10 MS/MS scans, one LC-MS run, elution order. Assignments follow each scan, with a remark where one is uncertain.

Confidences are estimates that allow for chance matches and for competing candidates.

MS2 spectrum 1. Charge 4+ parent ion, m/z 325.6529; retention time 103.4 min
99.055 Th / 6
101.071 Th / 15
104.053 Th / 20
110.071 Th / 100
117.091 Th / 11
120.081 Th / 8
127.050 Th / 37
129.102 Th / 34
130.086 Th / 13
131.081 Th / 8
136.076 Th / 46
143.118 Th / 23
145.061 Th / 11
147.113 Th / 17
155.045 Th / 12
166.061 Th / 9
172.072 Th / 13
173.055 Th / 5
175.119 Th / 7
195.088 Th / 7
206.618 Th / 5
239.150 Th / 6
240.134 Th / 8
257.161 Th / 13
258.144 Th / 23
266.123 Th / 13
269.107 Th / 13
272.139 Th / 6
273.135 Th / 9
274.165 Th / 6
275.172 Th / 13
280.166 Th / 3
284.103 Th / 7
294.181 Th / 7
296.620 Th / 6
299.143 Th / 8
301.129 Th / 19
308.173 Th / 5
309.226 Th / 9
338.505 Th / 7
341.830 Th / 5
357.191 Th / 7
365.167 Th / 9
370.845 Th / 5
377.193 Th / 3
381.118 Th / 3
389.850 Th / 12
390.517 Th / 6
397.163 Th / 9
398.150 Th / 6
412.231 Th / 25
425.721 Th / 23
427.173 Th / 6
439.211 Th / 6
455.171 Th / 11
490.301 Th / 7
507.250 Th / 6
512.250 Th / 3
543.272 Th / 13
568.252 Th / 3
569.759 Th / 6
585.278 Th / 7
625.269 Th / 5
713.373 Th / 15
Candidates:
1. N(+0.98)GNYHGIMHQK | leaning, 65%
2. NGN(+0.98)YHGIMHQK | doubtful, 30%
Explained peaks for the leading candidate: imm Q 101.071, imm M 104.053, imm H 110.071, y1-H2O 129.102, y1-NH3 130.086, imm Y 136.076, a2 145.061, y1 147.113, b2-H2O 155.045, internal GN 172.072, b2 173.055, internal HG 195.088, y3++ 206.618, y2-H2O 257.161, y2-NH3 258.144, internal HQ 266.123, internal MH 269.107, y4++ 272.139, internal YH-CO 273.135, y2 275.172, internal YH 301.129, internal HGI 308.173, y8+++ 338.505, y6++ 357.191, internal MHQ 397.163, y3 412.231, y7++ 425.721, internal HGIM 439.211, y8++ 507.250, y4 543.272, y6 713.373

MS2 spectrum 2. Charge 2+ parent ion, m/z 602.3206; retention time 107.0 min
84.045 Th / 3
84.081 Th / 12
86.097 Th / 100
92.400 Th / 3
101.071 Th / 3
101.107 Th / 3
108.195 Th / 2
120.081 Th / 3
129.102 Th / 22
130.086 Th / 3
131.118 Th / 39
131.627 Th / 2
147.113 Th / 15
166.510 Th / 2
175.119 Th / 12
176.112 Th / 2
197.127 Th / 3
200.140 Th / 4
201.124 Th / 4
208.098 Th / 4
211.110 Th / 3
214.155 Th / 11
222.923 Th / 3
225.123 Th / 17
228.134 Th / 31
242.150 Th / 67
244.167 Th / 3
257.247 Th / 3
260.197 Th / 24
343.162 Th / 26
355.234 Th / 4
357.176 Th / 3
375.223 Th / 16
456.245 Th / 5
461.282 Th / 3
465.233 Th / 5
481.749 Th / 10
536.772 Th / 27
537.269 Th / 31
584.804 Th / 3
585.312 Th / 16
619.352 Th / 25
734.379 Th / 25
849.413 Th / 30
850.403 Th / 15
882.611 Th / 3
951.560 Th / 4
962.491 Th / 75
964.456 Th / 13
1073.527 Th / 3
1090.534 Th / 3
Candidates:
1. IQLDDGTTK(+57.02)R | leaning, 75%
Explained peaks: imm Q-NH3 84.045, imm L/I 86.097, imm Q 101.071, y1 175.119, a2 214.155, b2-NH3 225.123, b2 242.150, b3 355.234, internal QLD 357.176, y3 461.282, y8++ 481.749, y9-H2O++ 536.772, y9-NH3++ 537.269, y5 619.352, y6 734.379, y7 849.413, y8 962.491, y9-NH3 1073.527

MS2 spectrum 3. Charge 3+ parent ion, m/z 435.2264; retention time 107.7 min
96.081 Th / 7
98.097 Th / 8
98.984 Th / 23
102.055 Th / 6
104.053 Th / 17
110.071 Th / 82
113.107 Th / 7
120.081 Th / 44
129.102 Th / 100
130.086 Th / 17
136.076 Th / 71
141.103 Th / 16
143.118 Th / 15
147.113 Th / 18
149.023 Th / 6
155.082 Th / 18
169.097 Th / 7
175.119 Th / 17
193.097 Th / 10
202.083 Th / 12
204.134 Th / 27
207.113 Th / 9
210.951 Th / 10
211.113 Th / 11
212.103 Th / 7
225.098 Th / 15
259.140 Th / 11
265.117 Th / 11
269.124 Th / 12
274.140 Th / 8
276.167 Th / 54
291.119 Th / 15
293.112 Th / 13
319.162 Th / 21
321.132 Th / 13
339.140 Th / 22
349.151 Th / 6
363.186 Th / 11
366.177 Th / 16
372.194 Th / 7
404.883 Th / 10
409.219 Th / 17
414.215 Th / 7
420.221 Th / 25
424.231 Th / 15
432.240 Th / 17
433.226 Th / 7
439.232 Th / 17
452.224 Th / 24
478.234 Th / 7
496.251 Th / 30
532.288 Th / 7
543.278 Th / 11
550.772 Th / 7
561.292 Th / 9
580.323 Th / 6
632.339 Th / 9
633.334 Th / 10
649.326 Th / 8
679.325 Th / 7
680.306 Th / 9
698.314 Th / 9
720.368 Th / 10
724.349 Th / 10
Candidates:
1. HSNIKYELD(+57.02)K | leaning, 75%
Explained peaks: imm E 102.055, imm H 110.071, y1-H2O 129.102, y1-NH3 130.086, imm Y 136.076, y1 147.113, b2 225.098, y2 319.162, b3-H2O 321.132, b3 339.140, b6-H2O++ 363.186, b6++ 372.194, a4 424.231, y3 432.240, b4 452.224, y4-H2O 543.278, y4 561.292, b5 580.323, y5 724.349

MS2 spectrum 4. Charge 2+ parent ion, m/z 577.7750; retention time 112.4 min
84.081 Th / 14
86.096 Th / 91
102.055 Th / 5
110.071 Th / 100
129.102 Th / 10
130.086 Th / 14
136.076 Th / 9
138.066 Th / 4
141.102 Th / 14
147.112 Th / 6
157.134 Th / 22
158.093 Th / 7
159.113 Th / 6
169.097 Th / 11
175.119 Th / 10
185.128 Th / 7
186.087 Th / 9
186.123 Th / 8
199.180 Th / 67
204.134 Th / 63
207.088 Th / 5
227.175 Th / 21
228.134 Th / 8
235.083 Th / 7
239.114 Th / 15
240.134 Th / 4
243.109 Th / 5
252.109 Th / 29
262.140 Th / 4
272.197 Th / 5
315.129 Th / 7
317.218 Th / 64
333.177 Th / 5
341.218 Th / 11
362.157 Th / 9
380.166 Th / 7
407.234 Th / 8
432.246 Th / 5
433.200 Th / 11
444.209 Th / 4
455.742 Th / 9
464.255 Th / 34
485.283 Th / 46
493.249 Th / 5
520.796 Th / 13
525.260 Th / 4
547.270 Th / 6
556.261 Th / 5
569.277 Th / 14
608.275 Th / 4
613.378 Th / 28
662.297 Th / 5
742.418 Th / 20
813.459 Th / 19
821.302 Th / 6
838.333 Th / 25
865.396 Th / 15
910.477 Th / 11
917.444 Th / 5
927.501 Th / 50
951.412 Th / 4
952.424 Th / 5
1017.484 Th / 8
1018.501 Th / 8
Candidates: unknown

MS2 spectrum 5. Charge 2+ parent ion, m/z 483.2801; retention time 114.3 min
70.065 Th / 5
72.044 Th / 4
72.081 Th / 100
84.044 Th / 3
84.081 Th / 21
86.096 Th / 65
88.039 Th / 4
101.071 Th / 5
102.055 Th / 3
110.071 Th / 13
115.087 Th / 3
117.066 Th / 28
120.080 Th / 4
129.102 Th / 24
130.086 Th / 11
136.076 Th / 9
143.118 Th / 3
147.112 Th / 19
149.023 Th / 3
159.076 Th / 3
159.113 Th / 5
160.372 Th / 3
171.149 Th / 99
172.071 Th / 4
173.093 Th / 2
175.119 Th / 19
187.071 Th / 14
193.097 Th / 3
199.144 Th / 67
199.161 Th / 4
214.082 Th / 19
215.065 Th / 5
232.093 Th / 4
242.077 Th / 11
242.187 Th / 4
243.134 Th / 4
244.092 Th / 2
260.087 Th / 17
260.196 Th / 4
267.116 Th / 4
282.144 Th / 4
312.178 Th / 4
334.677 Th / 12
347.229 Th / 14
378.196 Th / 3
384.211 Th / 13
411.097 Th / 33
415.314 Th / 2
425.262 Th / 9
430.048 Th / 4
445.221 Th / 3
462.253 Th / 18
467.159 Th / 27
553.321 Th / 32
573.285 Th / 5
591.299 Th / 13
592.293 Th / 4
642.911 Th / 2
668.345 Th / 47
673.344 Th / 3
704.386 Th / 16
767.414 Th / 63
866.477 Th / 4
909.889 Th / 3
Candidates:
1. VVVN(+0.98)QLHR | confident, 98%
Mods: deamidation on N4 | Chemical formula: C42H72N14O12 | Theoretical neutral mass: 964.5454 Da | Error: +0.2 ppm | Cleavages seen: 7 of 7
Explained peaks: imm V 72.081, imm Q-NH3 84.044, imm L/I 86.096, imm Q 101.071, imm H 110.071, a2 171.149, y1 175.119, b2 199.144, internal N(+0.98)Q 244.092, y2 312.178, y5++ 334.677, y6++ 384.211, y3 425.262, y4 553.321, y5 668.345, y6 767.414, y7 866.477

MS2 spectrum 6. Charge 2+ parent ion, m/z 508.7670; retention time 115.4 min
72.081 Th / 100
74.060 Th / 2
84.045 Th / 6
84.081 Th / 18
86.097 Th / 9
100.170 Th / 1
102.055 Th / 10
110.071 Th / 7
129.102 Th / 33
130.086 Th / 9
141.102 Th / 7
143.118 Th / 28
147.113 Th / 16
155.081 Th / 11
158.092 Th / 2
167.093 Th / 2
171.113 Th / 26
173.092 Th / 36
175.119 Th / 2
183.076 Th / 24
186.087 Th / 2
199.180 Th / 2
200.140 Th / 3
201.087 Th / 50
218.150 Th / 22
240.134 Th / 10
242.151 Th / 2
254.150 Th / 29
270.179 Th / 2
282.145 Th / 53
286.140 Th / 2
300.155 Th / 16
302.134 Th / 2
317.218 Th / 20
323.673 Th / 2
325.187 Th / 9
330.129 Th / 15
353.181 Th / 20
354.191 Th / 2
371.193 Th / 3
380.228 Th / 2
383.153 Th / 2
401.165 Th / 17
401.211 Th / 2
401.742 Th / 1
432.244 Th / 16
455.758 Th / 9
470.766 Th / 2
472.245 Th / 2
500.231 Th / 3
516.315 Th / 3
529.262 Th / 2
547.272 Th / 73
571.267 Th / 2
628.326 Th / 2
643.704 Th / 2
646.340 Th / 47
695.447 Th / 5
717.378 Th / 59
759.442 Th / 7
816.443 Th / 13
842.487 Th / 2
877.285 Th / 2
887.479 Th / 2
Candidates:
1. EAVAVN(+0.98)DVAK | confident, 99%
Mods: deamidation on N6 | Chemical formula: C43H73N11O17 | Theoretical neutral mass: 1015.5186 Da | Error: +0.8 ppm | Cleavages seen: 9 of 9
Explained peaks: imm V 72.081, imm E-H2O 84.045, imm K-NH3 84.081, a1 102.055, y1-H2O 129.102, y1-NH3 130.086, internal AV-CO 143.118, y1 147.113, internal AV 171.113, a2 173.092, b2-H2O 183.076, y2-H2O 200.140, b2 201.087, y2 218.150, internal AVA 242.151, internal VAV 270.179, b3-H2O 282.145, internal AVN(+0.98) 286.140, b3 300.155, y3 317.218, y6++ 323.673, internal VN(+0.98)D 330.129, b4-H2O 353.181, b4 371.193, internal AVN(+0.98)D 401.165, y4 432.244, y5-H2O 529.262, y5 547.272, y6-H2O 628.326, y6 646.340, y7 717.378, y8 816.443, y9 887.479

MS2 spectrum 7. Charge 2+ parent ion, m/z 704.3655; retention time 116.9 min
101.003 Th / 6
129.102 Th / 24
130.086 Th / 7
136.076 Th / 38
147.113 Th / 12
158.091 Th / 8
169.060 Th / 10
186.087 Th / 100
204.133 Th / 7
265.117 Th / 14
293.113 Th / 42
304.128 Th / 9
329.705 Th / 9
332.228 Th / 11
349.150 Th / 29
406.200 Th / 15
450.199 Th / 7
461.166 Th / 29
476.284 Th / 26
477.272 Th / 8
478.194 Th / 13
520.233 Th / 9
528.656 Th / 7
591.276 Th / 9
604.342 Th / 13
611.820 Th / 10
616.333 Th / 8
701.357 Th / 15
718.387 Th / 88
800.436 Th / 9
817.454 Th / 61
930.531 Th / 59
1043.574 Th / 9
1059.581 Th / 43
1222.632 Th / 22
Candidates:
1. ANYELVNQGSK(+57.02)K | leaning, 75%
Explained peaks: y1-H2O 129.102, y1-NH3 130.086, imm Y 136.076, y1 147.113, a2 158.091, b2-NH3 169.060, b2 186.087, internal YE-CO 265.117, internal YE 293.113, y2 332.228, b3 349.150, internal YEL 406.200, a4 450.199, b4-NH3 461.166, y4 476.284, b4 478.194, b5 591.276, y5 604.342, y10++ 611.820, y6-NH3 701.357, y6 718.387, y7-NH3 800.436, y7 817.454, y8 930.531, y9 1059.581, y10 1222.632

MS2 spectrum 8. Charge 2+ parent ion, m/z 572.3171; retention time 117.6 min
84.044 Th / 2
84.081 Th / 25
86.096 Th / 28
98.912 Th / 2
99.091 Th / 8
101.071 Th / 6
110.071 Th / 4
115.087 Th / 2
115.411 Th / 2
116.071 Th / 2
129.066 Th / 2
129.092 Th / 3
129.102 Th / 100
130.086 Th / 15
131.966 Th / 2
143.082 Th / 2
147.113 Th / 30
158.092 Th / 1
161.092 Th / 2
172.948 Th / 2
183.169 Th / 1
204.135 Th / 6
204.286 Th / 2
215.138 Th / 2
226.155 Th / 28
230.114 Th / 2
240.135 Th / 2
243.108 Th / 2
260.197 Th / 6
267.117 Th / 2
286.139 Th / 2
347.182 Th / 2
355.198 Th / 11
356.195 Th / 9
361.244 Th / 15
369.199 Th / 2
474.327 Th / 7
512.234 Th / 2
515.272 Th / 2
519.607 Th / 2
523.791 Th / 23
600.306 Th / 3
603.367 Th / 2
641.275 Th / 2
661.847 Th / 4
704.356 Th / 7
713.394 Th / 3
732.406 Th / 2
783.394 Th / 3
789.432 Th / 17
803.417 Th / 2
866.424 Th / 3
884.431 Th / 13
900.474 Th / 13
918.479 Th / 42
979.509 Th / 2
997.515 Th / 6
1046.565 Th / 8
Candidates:
1. PKEGEEITIK | confident, 99%
Mods: none | Chemical formula: C50H86N12O18 | Theoretical neutral mass: 1142.6183 Da | Error: +1.2 ppm | Cleavages seen: 9 of 9
Explained peaks: imm E-H2O 84.044, imm K-NH3 84.081, imm L/I 86.096, y1-H2O 129.102, y1-NH3 130.086, y1 147.113, internal IT 215.138, b2 226.155, y2 260.197, b3 355.198, y3 361.244, y4 474.327, y9-NH3++ 515.272, y9++ 523.791, y5 603.367, y6 732.406, b7 783.394, y7 789.432, b8-H2O 866.424, b8 884.431, y8-H2O 900.474, y8 918.479, b9-H2O 979.509, b9 997.515, y9 1046.565

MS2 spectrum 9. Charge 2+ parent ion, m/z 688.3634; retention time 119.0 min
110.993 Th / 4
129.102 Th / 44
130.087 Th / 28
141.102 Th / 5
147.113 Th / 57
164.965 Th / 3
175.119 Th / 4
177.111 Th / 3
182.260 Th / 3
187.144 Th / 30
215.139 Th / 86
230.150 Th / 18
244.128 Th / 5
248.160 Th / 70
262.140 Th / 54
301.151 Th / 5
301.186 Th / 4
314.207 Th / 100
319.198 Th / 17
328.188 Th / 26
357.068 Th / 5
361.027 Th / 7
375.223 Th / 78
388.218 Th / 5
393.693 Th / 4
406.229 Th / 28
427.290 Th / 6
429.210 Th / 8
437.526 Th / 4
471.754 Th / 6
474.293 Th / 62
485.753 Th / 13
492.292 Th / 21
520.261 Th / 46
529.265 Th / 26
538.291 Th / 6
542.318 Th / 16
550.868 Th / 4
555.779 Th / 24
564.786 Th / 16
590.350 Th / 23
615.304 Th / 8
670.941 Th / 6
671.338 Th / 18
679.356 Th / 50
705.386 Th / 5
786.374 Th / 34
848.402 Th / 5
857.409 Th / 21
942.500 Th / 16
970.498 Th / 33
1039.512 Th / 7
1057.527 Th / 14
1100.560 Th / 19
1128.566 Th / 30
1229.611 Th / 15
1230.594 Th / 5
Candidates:
1. KD(+57.02)RVDDALSATK | leaning, 65%
2. KDRVD(+57.02)DALSATK | doubtful, 5%
Explained peaks for the leading candidate: y1-H2O 129.102, y1-NH3 130.087, y1 147.113, y2-H2O 230.150, y2 248.160, b2 301.151, y3-H2O 301.186, y3 319.198, y4-H2O 388.218, b6++ 393.693, y4 406.229, b7++ 429.210, b8++ 485.753, b9-H2O++ 520.261, b9++ 529.265, y10++ 538.291, b10-H2O++ 555.779, b10++ 564.786, y6 590.350, b11++ 615.304, precursor-H2O++ 679.356, b6 786.374, b7 857.409, a8 942.500, b8 970.498, b9-H2O 1039.512, b9 1057.527, b10 1128.566, b11 1229.611, y11-NH3 1230.594

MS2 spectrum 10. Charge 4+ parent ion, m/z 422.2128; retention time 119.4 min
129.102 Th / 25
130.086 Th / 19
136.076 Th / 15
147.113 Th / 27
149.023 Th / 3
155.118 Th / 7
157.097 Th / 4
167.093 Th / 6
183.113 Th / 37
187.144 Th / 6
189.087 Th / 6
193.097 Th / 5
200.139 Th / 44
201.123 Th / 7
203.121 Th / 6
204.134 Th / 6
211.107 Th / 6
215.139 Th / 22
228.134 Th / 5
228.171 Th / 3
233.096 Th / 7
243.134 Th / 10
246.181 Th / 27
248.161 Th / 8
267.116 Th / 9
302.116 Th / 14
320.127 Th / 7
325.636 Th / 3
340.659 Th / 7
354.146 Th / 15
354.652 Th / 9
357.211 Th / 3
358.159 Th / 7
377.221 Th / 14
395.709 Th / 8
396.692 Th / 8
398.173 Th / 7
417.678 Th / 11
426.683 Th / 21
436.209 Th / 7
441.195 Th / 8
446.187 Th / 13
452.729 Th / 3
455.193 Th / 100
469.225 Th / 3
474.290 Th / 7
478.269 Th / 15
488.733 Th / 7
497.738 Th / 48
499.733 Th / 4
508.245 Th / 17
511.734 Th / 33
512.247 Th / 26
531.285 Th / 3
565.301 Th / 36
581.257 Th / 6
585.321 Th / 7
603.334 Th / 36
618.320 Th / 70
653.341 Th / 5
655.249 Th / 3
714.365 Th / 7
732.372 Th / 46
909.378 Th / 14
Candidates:
1. (+57.02)-TTHSSHSGGLVSTMVK | doubtful, 35%
2. TTHSSH(+57.02)SGGLVSTMVK | doubtful, 20%
3. TTH(+57.02)SSHSGGLVSTMVK | doubtful, 20%
Explained peaks for the leading candidate: y1-H2O 129.102, y1-NH3 130.086, y1 147.113, internal GGL 228.134, y2-H2O 228.171, y2 246.181, internal STM-H2O 302.116, internal STM 320.127, b6++ 354.652, internal GLVS 357.211, y3 377.221, b7++ 398.173, b8-H2O++ 417.678, b8++ 426.683, b9-H2O++ 446.187, b9++ 455.193, y4 478.269, b10++ 511.734, y5 565.301, b9 909.378

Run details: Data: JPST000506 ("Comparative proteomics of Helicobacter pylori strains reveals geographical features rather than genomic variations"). Sample conditions: organism: Helicobacter pylori. For digestion, trypsin was used.